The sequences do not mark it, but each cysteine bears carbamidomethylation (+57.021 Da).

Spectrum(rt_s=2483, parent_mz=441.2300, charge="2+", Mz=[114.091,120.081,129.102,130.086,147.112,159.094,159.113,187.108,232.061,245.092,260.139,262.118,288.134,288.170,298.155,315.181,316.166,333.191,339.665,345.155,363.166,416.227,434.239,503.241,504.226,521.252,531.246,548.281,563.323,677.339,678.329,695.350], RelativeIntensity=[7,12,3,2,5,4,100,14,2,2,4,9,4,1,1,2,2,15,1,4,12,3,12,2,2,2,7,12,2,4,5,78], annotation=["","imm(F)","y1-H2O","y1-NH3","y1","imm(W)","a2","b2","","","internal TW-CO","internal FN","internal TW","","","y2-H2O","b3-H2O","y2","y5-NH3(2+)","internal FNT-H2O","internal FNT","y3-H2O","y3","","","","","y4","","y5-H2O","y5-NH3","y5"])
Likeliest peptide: SVFNTWK
Estimated probability: 0.99
Modifications: none
Chemical formula: C42H60N10O11
Explained intensity: 92%
Cleavages seen: 5 of 6
Protein match: Pleckstrin (PLEK, P08567)

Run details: The specimen is from Homo sapiens. Fragmentation method: HCD.